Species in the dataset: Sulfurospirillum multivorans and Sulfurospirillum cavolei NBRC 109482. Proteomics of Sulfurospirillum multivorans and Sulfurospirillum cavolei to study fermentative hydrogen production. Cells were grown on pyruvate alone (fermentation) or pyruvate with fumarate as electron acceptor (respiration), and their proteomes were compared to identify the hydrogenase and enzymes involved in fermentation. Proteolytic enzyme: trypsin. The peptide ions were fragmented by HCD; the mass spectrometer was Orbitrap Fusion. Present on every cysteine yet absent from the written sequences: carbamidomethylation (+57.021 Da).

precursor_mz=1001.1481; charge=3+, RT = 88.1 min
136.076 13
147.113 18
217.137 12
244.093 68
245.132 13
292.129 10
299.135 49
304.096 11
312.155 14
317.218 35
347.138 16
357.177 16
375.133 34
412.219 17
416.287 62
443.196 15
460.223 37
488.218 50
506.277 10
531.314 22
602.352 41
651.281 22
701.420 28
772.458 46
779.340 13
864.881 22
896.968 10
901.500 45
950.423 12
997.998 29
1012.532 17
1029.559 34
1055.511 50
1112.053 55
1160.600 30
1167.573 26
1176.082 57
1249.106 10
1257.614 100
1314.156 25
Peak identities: 1257.614 -> y22²⁺, 244.093 -> b3, 416.287 -> y4, 1176.082 -> y21²⁺, 1112.053 -> y20²⁺, 1055.511 -> y19²⁺, 488.218 -> b5, 772.458 -> y8, 901.500 -> y9, 602.352 -> y6, 460.223 -> a5, 317.218 -> y3, 1029.559 -> y10, 375.133 -> b4, 1160.600 -> y11, 997.998 -> y18²⁺, 701.420 -> y7, 1167.573 -> y21-NH3²⁺, 1314.156 -> y23²⁺, 531.314 -> y5, 651.281 -> b6, 864.881 -> b15²⁺, 147.113 -> y1, 1012.532 -> y10-NH3, 347.138 -> a4, 357.177 -> int. QID, 779.340 -> b7, 245.132 -> int. ML, 136.076 -> immonium Y, 217.137 -> int. ML-CO, 304.096 -> int. GDM, 292.129 -> int. YQ, 896.968 -> y16²⁺, 1249.106 -> y22-NH3²⁺, 506.277 -> y10-H2O²⁺
Best candidate: AGDMLYQIDSDRYEALMQEAVADVGIK
Confidence: secure
Alternative assignments: n/a
Formula: C129H205N33O45S2 | Error: +0.5 ppm | Explained intensity: 91% | Backbone bonds with an ion: 19 of 26 | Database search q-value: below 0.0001 | Source protein: RND efflux system, membrane fusion protein CmeA (SMUL_1359, A0AA86AKT9) | Location: 95-121 | Observed mass: 3000.422 Da